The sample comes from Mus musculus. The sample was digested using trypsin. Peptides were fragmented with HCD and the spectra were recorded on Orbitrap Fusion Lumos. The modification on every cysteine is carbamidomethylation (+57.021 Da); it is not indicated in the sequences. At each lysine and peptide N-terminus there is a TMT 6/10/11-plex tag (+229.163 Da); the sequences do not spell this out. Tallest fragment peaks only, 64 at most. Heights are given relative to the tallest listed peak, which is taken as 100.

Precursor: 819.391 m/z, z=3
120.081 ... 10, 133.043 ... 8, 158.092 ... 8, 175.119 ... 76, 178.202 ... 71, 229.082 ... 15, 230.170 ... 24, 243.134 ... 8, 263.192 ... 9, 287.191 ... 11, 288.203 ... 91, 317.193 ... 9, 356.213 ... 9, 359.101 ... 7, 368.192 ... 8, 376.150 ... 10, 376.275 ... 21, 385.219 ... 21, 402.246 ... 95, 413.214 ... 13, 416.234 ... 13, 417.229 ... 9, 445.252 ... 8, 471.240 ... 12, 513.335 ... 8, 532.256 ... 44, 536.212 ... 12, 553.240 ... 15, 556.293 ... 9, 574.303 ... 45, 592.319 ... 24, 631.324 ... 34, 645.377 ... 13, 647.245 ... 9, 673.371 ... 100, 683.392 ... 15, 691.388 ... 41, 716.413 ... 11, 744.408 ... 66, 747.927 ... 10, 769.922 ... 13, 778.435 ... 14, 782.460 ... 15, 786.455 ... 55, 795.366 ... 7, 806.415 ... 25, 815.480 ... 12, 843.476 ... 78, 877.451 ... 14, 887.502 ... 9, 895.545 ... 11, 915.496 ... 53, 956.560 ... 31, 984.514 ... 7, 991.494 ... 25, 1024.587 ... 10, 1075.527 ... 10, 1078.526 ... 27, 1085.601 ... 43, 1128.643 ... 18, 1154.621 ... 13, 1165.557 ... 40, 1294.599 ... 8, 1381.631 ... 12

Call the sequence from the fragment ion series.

The precursor has m/z 819.391 and charge 3+, which gives a neutral mass of 2455.151 Da.

y ladder as read from the C-terminus, with water plus a proton (19.018) as the base:
y1 175.119: +156.101 = R
y3 317.193: +142.074 = a mass that would fit A + A
y4 445.252: +128.059 = Q
y5 592.319: +147.067 = F
y6 691.388: +99.069 = V
y7 806.415: +115.027 = D
y8 877.451: +71.036 = A
y9 991.494: +114.043 = N
y10 1078.526: +87.032 = S
y11 1165.557: +87.031 = S
y12 1294.599: +129.042 = E
y13 1381.631: +87.032 = S
The gap from the last y ion to the whole peptide (MH+) is 1074.53, which corresponds to residues not identified by this step

Starting from a proton (1.007), the b series reads from the N-terminus:
b 416.234: +415.227 = a gap consistent with W, or A + D, or E + G, after taking off the terminal +229.16
b 574.303: +158.069 = a gap consistent with A + S, or G + T
b 673.371: +99.068 = V
b 786.455: +113.084 = L/I
b 915.496: +129.041 = E
b 1075.527: +160.031 = C(+57.02)

Result: [415.227][158.069]VLECSESSNADVFQ[142.074]R, incomplete where a mass is shown. Read L as L or I.

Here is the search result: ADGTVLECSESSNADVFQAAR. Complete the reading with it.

415.227 Da is [TMT6plex]-AD, whose residues add up to 415.227.
158.069 Da is GT, whose residues add up to 158.069.
142.074 Da is AA, whose residues add up to 142.074.
Whole peptide: calculated 2455.149 Da, measured 2455.151.

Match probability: 99%
Marked peaks: 673.37 b_5, 175.12 y_1, 786.46 b_6, 915.50 b_7, 574.30 b_4, 691.39 y_6, 1165.56 y_11, 1078.53 y_10, 806.42 y_7, 991.49 y_9, 230.17 tag ion, 592.32 y_5, 877.45 y_8, 645.38 a_5, 416.23 b_2, 1381.63 y_13, 1075.53 b_8, 120.08 immonium F, 556.29 b_4-H2O, 317.19 y_3, 887.50 a_7, 445.25 y_4, 133.04 immonium C(cam), 158.09 y_1-NH3, 1294.60 y_12